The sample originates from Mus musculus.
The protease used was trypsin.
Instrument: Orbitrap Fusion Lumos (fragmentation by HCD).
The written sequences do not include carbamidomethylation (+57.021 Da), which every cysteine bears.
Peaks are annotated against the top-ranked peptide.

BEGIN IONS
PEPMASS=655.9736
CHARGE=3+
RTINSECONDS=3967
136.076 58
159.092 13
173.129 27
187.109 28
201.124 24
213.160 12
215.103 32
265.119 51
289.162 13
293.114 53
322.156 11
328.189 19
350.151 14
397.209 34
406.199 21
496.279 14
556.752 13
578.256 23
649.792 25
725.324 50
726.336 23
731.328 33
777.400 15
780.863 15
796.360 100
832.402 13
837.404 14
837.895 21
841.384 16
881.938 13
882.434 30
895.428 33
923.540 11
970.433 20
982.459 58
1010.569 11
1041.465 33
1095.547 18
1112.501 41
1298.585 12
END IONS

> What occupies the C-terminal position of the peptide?
Lysine, i.e. K.

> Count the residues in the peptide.
16 residues.

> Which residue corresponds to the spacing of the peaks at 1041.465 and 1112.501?
That is a gap of 71.036, so it matches alanine (A) (residue mass 71.037).

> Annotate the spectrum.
{"y7": 841.38, "y8": 970.43, "y9": 1041.47, "y10": 1112.50, "y10++": 556.75, "y11": 1298.59, "y11++": 649.79, "y12++": 731.33, "y13++": 780.86, "y14++": 837.40, "b2": 293.11, "b3": 406.20, "a2": 265.12, "imm(Y)": 136.08, "imm(W)": 159.09}

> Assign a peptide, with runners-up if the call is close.
1. YELVYWAAEDEGQQHK - almost certain, 99%
Likely also present: DVLSVAFSSDNR, 2+, precursor 655.33. Ions: b2 215.10, y2 289.16, b3 328.19, y5 578.26, y6 725.32, y7 796.36, y8 895.43, y9 982.46, y10 1095.55